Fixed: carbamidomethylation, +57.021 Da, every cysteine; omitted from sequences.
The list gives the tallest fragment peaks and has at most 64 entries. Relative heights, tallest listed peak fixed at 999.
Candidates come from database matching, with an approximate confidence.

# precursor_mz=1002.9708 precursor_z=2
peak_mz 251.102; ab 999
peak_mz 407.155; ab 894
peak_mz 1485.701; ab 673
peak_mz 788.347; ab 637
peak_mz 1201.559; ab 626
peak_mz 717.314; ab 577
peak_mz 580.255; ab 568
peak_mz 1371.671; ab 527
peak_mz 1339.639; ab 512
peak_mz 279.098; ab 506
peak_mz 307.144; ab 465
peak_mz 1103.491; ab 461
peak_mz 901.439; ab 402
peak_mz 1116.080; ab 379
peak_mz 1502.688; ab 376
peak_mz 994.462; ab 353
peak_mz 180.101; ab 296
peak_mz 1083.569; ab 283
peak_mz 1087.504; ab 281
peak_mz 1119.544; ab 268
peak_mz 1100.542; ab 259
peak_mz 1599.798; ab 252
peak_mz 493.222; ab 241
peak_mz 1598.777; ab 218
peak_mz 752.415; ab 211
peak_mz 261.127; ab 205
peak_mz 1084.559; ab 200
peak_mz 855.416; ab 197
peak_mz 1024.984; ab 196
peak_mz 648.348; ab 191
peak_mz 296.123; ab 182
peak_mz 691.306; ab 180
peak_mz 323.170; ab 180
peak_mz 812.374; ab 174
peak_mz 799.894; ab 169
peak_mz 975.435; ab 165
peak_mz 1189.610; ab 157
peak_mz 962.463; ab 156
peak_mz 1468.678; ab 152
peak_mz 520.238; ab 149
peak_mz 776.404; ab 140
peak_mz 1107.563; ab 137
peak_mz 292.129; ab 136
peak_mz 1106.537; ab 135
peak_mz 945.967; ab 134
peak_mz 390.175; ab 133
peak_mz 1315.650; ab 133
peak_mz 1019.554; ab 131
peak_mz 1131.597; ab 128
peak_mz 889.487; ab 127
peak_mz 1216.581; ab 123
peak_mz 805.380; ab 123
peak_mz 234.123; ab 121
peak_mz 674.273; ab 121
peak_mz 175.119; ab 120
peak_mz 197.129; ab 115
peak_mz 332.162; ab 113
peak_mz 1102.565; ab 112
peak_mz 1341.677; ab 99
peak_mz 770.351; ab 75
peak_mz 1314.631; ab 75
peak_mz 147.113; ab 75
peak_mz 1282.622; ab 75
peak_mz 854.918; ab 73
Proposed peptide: DYQLNGLNWLAHSWCK
Probability correct: 0.99
Mass error: -2.1 ppm | Share of listed intensity explained: 56% | Bond coverage: 14 of 15 | From protein: Chromodomain-helicase-DNA-binding protein 1 (CHD1, O14646) | Measured neutral mass: 2003.927 Da
Fragment annotation: {"147.11": "y(1)", "307.14": "y(2)", "493.22": "y(3)", "580.26": "y(4)", "717.31": "y(5)", "788.35": "y(6)", "901.44": "y(7)", "1087.50": "y(8)", "1201.56": "y(9)", "1314.63": "y(10)", "1371.67": "y(11)", "1485.70": "y(12)", "1598.78": "y(13)", "799.89": "y(13)++", "279.10": "b(2)", "407.16": "b(3)", "520.24": "b(4)", "691.31": "b(6)", "770.35": "y(6)-H2O", "1468.68": "y(12)-NH3", "854.92": "y(14)-H2O++", "855.42": "y(14)-NH3++", "674.27": "b(6)-NH3", "251.10": "a(2)", "994.46": "parent-NH3++", "292.13": "internal-YQ"}

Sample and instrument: The sample analysed here came from Homo sapiens. Recorded for this sample: strain: LoVo. Proteins were proteolysed with trypsin. For these spectra the fragmentation method was HCD.